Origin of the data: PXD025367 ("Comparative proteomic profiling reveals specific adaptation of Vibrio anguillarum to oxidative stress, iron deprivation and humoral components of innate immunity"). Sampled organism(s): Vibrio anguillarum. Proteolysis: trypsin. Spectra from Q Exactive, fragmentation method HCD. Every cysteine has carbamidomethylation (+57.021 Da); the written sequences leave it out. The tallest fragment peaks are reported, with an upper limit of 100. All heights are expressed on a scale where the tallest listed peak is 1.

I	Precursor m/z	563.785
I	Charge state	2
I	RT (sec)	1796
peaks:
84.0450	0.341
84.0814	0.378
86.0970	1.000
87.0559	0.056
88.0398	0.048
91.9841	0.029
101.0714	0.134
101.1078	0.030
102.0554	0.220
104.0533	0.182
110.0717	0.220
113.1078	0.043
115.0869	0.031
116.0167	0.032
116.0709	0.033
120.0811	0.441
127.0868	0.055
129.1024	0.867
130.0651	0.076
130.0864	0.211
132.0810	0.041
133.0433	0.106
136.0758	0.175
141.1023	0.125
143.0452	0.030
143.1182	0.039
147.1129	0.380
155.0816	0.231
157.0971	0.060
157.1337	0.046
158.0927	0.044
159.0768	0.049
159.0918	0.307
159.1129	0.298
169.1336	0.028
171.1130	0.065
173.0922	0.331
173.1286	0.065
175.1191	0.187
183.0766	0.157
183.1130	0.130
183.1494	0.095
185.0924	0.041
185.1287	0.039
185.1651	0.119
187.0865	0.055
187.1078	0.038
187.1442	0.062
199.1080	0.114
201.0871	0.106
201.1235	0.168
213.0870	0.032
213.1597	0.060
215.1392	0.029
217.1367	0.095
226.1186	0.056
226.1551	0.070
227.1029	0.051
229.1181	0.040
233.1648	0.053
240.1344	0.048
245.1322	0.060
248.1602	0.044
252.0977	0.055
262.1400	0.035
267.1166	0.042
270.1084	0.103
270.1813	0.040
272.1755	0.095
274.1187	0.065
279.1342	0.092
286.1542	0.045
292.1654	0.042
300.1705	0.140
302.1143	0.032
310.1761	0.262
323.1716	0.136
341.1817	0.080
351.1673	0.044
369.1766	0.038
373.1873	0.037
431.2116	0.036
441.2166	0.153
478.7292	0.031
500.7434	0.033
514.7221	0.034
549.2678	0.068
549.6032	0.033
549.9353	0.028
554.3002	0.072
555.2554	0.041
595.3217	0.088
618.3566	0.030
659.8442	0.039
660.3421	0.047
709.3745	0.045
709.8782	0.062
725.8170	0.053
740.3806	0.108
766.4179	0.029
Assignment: EASVWLMYK (almost certain, 99%)
Molecular formula: C53H79N11O14S | Monoisotopic mass: 1125.5529 Da | Backbone bonds with an ion: 6 of 8 | Source protein: Magnesium transporter MgtE (mgtE, A0AAW4B1J5) | Residues: 280-288 | Taxon: Vibrio anguillarum | Residues the ladder does not order: E1-A2, S3-V4
Peak assignments:
- 147.11: y1
- 310.18: y2
- 441.22: y3
- 554.30: y4
- 740.38: y5
- 201.09: b2
- 129.10: y1-H2O
- 130.09: y1-NH3
- 292.17: y2-H2O
- 183.08: b2-H2O
- 270.11: b3-H2O
- 369.18: b4-H2O
- 555.26: b5-H2O
- 102.06: a1
- 173.09: a2
- 373.19: internal-SVW
- 431.21: internal-WLM
- 84.05: immonium E-H2O
- 84.08: immonium K-NH3
- 86.10: immonium L/I
- 101.11: immonium K
- 104.05: immonium M
- 136.08: immonium Y
- 159.09: immonium W